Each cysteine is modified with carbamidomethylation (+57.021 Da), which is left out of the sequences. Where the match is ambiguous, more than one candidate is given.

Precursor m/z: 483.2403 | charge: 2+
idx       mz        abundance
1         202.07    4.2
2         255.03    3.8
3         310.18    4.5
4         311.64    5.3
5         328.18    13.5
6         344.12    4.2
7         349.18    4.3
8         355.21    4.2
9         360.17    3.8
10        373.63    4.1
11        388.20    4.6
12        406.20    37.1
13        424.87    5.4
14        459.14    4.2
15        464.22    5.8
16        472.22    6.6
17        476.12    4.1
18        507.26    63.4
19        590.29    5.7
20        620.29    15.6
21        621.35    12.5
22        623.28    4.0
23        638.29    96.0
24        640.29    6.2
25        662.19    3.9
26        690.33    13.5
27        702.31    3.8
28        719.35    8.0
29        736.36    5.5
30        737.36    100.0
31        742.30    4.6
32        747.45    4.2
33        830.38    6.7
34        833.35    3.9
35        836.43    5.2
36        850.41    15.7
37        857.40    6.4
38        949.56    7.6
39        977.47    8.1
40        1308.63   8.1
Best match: EVVMTGSSR, 0.99
Calculated mass: 964.4648 Da
Cleavages seen: 6 of 8
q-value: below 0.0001
Species: Flavobacterium johnsoniae
Observed mass: 964.466 Da
What each peak is:
310.18: b(3)-H2O
349.18: y(3)
388.20: y(4)-H2O
406.20: y(4)
507.26: y(5)
620.29: y(6)-H2O
638.29: y(6)
719.35: y(7)-H2O
737.36: y(7)
836.43: y(8)

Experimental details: This one is from Flavobacterium johnsoniae. The protease here was trypsin. Acquired on timsTOF Pro.